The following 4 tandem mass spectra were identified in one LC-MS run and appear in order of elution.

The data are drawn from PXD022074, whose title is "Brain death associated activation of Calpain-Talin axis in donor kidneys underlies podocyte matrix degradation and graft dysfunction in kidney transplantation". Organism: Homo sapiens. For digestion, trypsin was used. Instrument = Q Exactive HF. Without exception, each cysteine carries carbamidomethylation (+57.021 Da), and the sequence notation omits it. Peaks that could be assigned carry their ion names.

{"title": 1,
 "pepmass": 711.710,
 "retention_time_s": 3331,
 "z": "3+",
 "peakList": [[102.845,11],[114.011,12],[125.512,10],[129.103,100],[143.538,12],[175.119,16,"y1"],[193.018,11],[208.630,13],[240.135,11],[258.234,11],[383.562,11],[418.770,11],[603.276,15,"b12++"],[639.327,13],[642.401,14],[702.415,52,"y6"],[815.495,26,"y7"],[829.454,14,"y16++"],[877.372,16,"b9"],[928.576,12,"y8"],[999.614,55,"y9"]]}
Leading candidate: KAM[Oxidation]EGAGTDEKALIEILATR (prob. 0.90)
Modified residues: oxidation on M3 | Monoisotopic mass: 2132.1147 Da | Explained intensity: 46% | Bonds covered: 7 of 19 | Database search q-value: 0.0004

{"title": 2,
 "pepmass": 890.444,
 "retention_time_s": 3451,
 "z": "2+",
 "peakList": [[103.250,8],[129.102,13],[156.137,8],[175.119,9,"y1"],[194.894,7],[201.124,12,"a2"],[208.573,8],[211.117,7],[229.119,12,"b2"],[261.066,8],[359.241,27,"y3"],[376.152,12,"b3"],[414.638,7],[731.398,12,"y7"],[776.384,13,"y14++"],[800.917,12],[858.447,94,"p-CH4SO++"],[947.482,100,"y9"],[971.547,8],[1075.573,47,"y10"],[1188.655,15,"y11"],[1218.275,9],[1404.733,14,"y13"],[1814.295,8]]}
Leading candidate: DLM[Oxidation]TDLKSEISGDLAR (prob. 0.99)
Modified residues: oxidation on M3 | Monoisotopic mass: 1778.8720 Da | Explained intensity: 78% | Bonds covered: 8 of 15 | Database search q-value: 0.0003

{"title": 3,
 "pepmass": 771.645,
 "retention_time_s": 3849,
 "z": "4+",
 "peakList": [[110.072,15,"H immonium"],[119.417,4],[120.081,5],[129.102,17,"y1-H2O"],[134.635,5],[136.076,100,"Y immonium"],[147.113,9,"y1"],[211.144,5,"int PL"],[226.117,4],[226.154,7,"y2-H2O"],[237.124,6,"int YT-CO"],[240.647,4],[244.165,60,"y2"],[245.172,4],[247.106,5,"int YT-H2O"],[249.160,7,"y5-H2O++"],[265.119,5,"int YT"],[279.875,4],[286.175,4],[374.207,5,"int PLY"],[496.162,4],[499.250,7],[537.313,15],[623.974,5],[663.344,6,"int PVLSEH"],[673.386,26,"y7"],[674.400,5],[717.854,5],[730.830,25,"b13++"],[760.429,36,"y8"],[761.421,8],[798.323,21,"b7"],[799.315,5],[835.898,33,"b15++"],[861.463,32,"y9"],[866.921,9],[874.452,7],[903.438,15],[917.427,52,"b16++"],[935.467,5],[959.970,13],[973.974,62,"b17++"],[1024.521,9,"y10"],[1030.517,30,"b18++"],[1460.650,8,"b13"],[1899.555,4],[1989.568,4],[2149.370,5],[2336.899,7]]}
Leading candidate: AQSHDCVPVLSEHPLYILYTSGTTGLPK (prob. 0.90)
Modified residues: only the fixed ones | Monoisotopic mass: 3082.5434 Da | Explained intensity: 79% | Bonds covered: 11 of 27 | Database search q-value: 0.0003

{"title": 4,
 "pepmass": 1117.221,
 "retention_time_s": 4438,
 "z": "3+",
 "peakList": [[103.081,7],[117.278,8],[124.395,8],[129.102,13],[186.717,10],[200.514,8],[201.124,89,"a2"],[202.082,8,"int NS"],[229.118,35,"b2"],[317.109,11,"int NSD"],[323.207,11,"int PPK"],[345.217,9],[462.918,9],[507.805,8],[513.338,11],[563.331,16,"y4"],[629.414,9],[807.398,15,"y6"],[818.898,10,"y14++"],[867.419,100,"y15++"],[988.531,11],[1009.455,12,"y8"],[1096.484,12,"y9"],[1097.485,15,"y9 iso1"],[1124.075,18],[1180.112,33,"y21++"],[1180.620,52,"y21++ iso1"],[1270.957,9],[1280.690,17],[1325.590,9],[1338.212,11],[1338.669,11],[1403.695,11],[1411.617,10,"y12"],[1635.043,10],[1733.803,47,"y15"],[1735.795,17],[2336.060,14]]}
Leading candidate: DLNSDMDSILASLKLPPKSEVSSDEDIQFR (prob. 0.90)
Modified residues: none | Monoisotopic mass: 3348.6395 Da | Explained intensity: 67% | Bonds covered: 9 of 29 | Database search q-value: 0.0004